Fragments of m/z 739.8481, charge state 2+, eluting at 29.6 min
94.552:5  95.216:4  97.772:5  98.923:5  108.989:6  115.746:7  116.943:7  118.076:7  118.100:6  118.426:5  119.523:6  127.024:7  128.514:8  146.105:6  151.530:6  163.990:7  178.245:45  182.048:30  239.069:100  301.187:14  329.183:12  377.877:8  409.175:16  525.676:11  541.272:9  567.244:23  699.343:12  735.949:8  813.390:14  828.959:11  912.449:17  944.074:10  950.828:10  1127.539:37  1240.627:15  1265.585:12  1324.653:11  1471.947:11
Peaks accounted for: y1 (182.048) | y2 (239.069) | y4 (409.175) | y6 (567.244) | b6 (699.343) | b8 (813.390) | b9 (912.449) | b12 (1127.539) | b13 (1240.627) | GTGI internal (329.183)
Peptide: KNDNQVGGVGTGIGM(diox) - high
Calculated mass: 1477.6831 Da
Explained intensity: 52%
Backbone bonds with an ion: 7 of 14

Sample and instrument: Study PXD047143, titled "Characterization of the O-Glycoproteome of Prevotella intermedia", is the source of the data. The sample derives from Prevotella intermedia ATCC 25611 = DSM 20706. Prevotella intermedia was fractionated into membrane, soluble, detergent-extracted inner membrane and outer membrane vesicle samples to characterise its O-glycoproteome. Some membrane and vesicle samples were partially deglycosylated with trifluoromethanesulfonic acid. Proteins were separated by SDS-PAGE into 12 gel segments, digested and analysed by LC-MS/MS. Experimental condition: strain: ATCC 25611. Proteins were cut into peptides with trypsin. The mass spectrometer was Orbitrap Fusion Lumos.